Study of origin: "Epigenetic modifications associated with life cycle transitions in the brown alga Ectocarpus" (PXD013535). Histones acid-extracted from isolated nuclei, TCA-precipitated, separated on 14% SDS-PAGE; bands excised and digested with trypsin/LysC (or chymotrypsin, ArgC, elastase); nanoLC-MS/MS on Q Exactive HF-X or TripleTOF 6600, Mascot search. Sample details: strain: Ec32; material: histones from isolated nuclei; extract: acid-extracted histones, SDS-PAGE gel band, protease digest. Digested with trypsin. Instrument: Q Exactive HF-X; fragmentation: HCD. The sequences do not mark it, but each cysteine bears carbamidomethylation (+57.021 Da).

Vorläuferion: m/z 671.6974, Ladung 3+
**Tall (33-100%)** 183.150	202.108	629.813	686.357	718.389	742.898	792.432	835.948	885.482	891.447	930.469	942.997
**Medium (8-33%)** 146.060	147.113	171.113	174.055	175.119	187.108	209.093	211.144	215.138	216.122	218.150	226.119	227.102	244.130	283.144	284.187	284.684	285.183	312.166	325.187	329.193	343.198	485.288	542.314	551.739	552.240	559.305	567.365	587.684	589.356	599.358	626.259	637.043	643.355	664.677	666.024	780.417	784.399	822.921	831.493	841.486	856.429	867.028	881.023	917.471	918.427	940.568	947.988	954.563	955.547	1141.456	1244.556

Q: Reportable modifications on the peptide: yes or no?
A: The answer is no.

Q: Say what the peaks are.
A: 171.113 is LG internal, 175.119 is y1, 183.150 is IP-CO internal, 187.108 is VS internal, 211.144 is IP internal, 226.119 is b2-H2O, 227.102 is b2-NH3, 244.130 is b2, 312.166 is y3-NH3, 325.187 is b3-H2O, 329.193 is y3, 343.198 is b3, 542.314 is b10++, 629.813 is y11++, 666.024 is precursor-NH3+++, 686.357 is y12++, 718.389 is y6, 742.898 is y13++, 792.432 is y14++, 835.948 is y15++, 885.482 is y16++, 930.469 is y8, 942.997 is y17++

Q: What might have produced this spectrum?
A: KDVSVLLGRDPDEFIPGR
Estimated probability: 0.99
Other possibilities: none found

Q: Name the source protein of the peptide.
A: 30S ribosomal protein S1 (Esi_0038_0064, D8LLY2), residues 596 to 613.

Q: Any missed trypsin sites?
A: 2 altogether: after K1 and R9.

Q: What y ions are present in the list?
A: y1, y3, y6, y8, y11, y12, y13, y14, y15, y16 and y17.

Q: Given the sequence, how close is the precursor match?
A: The calculated m/z comes out at 671.6970, for an error of +0.6 ppm.